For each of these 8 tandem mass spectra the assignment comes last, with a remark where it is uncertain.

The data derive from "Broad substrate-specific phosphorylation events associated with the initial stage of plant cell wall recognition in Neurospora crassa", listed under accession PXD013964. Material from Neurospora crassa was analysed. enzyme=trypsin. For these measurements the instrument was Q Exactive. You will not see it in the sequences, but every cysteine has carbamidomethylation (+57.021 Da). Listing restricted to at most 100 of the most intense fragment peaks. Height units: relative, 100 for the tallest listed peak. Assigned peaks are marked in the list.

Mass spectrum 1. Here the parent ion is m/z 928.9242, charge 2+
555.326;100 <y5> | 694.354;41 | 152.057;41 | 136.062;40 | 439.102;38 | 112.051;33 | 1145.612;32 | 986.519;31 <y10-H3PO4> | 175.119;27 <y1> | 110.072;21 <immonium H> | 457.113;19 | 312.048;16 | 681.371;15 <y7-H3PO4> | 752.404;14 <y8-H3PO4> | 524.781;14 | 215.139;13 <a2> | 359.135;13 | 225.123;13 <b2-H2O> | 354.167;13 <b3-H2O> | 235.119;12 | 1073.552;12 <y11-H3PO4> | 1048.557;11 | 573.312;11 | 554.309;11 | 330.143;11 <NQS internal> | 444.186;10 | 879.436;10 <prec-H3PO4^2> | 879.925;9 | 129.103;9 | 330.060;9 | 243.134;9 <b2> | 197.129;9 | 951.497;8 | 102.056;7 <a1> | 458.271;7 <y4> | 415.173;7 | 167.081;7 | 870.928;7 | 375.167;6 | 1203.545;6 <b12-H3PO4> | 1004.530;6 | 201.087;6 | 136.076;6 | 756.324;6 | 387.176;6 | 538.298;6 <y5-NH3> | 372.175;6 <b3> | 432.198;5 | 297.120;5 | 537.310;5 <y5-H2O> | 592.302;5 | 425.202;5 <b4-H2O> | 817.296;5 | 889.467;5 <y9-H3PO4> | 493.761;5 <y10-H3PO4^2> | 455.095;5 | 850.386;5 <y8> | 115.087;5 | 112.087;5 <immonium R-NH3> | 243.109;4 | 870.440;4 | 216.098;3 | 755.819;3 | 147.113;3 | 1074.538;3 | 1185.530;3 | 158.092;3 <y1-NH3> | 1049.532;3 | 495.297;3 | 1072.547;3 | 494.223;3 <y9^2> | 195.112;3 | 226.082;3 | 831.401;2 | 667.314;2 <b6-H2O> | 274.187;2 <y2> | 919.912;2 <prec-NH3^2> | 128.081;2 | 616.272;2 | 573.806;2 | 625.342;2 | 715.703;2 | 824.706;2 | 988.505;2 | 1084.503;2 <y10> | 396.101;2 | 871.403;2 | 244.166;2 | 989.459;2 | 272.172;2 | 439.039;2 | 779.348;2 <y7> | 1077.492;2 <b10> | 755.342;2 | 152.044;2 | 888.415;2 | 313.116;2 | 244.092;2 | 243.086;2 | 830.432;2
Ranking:
- ELEANQSPHAGS(ph)PPSVR with an M+1 precursor 0.99
Matched intensity: 40%
Backbone bonds with an ion: 10 of 16
Measured neutral mass: 1855.834 Da (M+1 peak)

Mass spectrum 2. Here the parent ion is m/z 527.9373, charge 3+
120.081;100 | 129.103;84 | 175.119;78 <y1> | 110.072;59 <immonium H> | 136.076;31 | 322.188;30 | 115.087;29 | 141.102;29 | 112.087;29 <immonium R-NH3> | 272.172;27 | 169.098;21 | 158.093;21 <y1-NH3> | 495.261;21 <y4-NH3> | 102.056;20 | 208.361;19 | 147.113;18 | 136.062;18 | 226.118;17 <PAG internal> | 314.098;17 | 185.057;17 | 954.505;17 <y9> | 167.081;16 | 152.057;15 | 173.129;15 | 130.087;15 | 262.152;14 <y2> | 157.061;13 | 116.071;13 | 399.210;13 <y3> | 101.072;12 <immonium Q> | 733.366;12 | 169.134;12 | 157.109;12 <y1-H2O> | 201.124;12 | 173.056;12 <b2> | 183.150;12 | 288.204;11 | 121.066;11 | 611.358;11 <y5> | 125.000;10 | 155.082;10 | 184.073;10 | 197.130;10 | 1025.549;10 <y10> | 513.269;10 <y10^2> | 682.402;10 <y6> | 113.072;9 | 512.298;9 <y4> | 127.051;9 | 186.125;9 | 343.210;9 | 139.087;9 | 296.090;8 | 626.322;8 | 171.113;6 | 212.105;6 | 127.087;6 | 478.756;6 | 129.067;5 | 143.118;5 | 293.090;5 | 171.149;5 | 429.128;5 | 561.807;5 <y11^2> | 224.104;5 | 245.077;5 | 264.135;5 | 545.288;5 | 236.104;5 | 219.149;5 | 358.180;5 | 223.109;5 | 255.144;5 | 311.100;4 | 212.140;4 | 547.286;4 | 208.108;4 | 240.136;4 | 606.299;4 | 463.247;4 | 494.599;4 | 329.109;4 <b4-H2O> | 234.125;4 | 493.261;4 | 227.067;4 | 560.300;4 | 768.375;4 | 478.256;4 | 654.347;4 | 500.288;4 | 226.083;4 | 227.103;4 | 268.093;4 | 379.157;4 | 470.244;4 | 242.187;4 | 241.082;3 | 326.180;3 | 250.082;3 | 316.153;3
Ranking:
- GDSSLPAGSQAVIHSR 0.99
Matched intensity: 28%
Backbone bonds with an ion: 10 of 15
Measured neutral mass: 1580.790 Da

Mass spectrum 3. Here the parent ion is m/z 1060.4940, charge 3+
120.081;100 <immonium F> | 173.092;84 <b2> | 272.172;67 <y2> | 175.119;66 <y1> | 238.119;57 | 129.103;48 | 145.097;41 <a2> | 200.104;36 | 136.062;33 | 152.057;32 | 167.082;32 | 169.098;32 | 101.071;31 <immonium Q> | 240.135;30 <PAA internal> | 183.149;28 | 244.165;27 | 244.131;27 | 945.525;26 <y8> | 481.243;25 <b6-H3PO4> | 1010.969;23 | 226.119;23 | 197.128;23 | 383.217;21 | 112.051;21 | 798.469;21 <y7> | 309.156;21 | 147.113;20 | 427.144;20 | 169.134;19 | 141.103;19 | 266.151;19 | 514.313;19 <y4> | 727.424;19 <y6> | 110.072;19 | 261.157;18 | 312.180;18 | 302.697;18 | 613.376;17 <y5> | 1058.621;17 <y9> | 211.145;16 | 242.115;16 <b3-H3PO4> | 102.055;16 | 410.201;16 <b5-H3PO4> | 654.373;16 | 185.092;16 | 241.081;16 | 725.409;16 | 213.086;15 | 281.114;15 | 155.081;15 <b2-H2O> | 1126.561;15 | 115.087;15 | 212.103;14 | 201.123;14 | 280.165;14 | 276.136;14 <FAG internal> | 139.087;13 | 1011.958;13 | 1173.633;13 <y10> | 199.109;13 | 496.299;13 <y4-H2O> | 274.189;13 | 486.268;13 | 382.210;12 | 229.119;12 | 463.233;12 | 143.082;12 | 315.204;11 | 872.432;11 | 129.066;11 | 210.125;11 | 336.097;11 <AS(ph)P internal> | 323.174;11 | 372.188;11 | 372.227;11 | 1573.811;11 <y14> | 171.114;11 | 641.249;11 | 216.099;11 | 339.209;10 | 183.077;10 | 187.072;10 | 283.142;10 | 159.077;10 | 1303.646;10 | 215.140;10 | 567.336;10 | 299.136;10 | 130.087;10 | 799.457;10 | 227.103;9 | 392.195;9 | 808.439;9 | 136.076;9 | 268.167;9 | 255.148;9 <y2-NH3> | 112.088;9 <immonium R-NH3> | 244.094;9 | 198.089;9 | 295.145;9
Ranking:
- TAS(ph)PAASTS(ph)PVVASFAGTNQDLFANVNKPR with an M+1 precursor 0.30
- TASPAASTS(ph)PVVAS(ph)FAGTNQDLFANVNKPR with an M+1 precursor 0.10
- TAS(ph)PAASTSPVVAS(ph)FAGTNQDLFANVNKPR with an M+1 precursor 0.10
- TASPAAST(ph)S(ph)PVVASFAGTNQDLFANVNKPR with an M+1 precursor 0.05
- another sequence or form 0.45
Measured neutral mass: 3178.460 Da (M+1 peak)

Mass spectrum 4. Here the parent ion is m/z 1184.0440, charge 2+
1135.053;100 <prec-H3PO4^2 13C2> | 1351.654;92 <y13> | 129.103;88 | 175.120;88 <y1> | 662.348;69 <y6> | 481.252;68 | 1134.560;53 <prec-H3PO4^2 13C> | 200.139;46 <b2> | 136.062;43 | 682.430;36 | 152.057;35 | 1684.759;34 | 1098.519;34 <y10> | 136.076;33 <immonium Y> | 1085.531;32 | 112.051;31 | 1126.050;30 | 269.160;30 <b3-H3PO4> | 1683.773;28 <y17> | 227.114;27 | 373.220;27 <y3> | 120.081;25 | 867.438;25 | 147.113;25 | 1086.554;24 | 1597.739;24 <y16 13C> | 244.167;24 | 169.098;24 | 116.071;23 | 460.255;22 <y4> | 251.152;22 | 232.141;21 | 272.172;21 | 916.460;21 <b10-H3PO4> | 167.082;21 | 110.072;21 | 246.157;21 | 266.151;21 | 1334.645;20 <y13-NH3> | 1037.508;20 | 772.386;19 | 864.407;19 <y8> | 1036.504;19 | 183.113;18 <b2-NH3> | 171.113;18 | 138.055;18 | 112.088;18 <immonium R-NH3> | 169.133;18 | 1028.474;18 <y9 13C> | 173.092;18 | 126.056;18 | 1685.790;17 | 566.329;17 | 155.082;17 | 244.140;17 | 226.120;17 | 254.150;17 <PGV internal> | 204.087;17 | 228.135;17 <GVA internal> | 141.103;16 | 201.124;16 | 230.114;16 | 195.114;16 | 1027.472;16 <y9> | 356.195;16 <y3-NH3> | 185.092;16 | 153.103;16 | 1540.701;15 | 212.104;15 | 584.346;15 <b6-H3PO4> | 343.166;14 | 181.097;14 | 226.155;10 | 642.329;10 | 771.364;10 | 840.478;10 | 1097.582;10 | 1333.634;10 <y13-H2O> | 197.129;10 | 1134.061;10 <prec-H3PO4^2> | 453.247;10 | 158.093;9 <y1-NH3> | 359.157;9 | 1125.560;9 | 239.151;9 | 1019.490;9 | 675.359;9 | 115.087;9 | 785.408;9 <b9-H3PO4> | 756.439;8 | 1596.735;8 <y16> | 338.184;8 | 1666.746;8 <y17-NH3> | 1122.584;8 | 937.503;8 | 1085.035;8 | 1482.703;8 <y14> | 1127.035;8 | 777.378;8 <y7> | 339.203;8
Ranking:
- KAS(ph)TTISGGMPGVAYSDTTSPTR with an M+2 precursor 0.55
- KAST(ph)TISGGMPGVAYSDTTSPTR with an M+2 precursor 0.25
- KASTT(ph)ISGGMPGVAYSDTTSPTR with an M+2 precursor 0.20
Measured neutral mass: 2366.073 Da (M+2 peak)

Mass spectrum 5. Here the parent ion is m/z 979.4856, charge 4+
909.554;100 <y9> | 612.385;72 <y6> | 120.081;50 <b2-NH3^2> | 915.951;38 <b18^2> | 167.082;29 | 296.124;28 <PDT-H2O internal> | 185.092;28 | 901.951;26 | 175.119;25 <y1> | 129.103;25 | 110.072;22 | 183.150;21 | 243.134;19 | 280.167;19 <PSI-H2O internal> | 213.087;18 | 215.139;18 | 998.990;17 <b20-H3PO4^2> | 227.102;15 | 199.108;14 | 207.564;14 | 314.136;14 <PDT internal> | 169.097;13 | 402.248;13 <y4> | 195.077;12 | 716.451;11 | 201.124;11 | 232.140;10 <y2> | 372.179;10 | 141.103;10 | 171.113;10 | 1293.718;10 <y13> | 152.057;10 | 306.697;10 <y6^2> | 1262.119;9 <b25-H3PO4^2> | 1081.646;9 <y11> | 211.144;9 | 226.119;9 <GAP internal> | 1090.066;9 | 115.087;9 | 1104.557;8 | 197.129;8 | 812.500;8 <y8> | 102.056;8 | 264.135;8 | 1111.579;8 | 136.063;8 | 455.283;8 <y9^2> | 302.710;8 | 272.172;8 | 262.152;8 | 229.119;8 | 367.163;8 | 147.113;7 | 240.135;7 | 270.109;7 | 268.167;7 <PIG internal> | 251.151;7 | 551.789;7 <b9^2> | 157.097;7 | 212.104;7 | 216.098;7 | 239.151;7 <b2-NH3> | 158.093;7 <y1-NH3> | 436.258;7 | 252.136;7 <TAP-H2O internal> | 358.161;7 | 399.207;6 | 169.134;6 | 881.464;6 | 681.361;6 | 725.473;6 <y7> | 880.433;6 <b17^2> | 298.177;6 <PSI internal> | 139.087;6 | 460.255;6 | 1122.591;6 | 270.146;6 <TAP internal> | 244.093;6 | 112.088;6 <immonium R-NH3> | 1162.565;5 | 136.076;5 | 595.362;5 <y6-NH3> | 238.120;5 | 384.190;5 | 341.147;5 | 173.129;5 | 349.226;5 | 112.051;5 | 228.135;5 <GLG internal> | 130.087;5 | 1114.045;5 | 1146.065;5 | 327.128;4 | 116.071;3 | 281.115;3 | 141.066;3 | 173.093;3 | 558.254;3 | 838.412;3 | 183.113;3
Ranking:
- VRPRPMSFMPQGGGGFGAPS(ph)PITTNPDTAPSIPIGLGR with an M+1 precursor 0.85
- another sequence or form 0.15
Matched intensity: 45%
Backbone bonds with an ion: 12 of 37
Measured neutral mass: 3913.913 Da (M+1 peak)

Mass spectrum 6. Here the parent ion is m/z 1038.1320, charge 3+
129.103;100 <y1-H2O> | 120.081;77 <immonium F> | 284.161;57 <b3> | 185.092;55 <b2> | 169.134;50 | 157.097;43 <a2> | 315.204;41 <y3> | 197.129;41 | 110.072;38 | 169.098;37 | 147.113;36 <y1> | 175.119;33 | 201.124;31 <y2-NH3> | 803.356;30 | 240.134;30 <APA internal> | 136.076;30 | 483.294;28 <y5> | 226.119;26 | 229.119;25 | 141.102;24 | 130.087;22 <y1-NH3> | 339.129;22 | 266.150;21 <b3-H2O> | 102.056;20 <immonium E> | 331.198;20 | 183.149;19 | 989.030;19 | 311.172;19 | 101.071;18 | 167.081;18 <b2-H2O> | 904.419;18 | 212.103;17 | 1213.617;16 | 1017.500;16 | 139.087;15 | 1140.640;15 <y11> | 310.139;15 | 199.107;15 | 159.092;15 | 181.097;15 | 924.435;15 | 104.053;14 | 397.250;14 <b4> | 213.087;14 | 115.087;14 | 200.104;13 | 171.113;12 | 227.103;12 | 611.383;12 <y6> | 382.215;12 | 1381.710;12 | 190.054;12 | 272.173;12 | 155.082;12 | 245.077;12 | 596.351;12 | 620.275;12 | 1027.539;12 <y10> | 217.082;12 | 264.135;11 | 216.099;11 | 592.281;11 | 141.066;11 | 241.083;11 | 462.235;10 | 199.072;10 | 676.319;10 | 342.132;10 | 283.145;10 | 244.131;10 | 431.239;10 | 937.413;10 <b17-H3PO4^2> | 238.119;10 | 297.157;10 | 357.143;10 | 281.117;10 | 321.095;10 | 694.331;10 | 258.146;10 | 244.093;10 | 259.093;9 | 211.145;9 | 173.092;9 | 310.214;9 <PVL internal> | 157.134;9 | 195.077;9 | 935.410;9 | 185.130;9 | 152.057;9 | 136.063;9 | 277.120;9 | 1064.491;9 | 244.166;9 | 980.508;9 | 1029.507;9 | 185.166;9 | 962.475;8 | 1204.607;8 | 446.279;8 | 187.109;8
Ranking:
- SPVLEDDDFES(ph)DADDKILSEAEKPAPAK with an M+1 precursor 0.85
- another sequence or form 0.15
Matched intensity: 36%
Backbone bonds with an ion: 9 of 27
Measured neutral mass: 3111.374 Da (M+1 peak)

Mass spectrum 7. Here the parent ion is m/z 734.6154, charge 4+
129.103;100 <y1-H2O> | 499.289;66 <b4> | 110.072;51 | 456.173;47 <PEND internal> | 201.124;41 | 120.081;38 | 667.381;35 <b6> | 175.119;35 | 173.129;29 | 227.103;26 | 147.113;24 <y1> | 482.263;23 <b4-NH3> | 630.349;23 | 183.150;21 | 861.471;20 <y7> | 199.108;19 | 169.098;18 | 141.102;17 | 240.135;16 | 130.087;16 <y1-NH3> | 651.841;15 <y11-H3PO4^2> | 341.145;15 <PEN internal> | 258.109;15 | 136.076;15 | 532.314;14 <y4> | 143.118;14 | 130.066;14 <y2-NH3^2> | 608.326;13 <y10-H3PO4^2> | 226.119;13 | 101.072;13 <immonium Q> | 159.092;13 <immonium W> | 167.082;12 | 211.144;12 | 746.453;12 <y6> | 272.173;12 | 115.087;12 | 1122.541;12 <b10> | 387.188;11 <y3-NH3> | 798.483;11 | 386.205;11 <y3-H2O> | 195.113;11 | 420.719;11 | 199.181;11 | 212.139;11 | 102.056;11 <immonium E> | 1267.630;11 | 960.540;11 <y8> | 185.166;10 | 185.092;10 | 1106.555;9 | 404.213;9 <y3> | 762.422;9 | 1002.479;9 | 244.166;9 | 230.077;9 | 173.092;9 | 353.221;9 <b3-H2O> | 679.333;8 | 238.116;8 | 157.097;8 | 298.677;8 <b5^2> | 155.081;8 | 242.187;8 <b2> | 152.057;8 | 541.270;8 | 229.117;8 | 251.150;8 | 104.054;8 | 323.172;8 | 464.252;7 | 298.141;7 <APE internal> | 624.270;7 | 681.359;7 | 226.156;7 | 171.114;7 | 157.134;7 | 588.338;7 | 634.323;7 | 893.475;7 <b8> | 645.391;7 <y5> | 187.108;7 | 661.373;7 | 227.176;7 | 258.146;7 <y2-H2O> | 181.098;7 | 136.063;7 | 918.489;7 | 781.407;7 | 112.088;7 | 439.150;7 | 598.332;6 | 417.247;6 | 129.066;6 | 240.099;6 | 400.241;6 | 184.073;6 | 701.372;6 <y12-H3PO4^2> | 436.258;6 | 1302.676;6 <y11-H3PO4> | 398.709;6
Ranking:
- KIEQPAPENDLSLVSS(ph)WVDTLKQEK with an M+1 precursor 0.85
- KIEQPAPENDLSLVS(ph)SWVDTLKQEK with an M+1 precursor 0.10
Matched intensity: 41%
Backbone bonds with an ion: 13 of 24
Measured neutral mass: 2934.432 Da (M+1 peak)

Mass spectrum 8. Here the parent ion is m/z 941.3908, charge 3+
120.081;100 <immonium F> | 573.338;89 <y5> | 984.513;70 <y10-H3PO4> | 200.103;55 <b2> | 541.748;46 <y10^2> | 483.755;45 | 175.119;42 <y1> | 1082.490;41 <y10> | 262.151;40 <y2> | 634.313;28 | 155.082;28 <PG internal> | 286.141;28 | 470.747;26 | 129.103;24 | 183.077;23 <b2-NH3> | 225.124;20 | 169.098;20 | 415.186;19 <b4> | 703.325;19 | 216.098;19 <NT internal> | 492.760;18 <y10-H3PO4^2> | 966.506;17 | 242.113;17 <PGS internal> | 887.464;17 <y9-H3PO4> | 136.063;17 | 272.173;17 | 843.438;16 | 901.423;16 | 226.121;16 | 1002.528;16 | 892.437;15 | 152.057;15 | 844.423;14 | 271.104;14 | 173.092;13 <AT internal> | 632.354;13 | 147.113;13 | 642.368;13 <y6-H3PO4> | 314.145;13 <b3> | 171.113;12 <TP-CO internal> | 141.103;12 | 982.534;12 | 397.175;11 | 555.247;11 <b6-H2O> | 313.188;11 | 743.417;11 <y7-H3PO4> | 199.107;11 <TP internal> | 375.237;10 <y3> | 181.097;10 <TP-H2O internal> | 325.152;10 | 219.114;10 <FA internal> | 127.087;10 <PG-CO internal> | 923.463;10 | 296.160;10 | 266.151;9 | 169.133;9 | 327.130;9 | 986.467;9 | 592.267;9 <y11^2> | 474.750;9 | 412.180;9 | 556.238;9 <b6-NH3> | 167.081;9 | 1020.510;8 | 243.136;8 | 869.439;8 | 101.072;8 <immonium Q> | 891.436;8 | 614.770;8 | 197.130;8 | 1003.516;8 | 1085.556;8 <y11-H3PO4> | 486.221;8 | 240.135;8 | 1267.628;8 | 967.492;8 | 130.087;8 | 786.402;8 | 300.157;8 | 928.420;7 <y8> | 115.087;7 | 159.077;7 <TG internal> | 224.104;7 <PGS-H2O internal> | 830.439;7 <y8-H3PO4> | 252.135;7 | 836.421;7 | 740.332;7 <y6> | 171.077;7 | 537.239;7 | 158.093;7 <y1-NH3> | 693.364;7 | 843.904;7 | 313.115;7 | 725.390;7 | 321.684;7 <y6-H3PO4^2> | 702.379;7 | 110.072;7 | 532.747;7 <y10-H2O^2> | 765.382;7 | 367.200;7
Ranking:
- AQNTGTSTGS(ph)FGSGSFATPGSTS(ph)PTLSR with an M+1 precursor 0.20
- AQNTGTS(ph)TGSFGSGSFATPGSTS(ph)PTLSR with an M+1 precursor 0.20
- AQNTGTSTGSFGSGS(ph)FATPGSTS(ph)PTLSR with an M+1 precursor 0.15
- AQNTGTST(ph)GSFGSGSFATPGSTS(ph)PTLSR with an M+1 precursor 0.15
- another sequence or form 0.30
Measured neutral mass: 2821.151 Da (M+1 peak)